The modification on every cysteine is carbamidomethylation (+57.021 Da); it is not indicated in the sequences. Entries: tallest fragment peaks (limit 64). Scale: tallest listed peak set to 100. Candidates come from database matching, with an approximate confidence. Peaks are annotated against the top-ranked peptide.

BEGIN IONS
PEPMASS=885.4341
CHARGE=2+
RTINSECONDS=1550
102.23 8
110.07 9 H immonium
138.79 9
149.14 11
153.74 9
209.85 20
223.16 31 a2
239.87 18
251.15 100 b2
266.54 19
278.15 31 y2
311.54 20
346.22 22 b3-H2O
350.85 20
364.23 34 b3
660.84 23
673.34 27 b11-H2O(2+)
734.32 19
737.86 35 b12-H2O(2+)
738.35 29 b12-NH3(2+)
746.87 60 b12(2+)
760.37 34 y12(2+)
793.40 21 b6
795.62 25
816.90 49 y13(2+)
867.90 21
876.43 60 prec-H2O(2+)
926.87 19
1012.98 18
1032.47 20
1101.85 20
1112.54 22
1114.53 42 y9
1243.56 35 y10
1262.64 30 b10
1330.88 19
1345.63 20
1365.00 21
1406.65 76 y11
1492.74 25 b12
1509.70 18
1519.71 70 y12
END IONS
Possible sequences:
1. HLLYEHQNNLTEMK, secure
Mods: none | Calculated monoisotopic mass: 1768.8567 Da | Precursor error: -1.7 ppm | Matched intensity: 67% | Bond coverage: 8 of 13 | Observed mass: 1768.854 Da | Residues whose order the peaks leave open: Q7-L10, T11-E12, M13-K14

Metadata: The sample: run type: standard. How were the ions fragmented? By HCD. Source: synthetic peptides.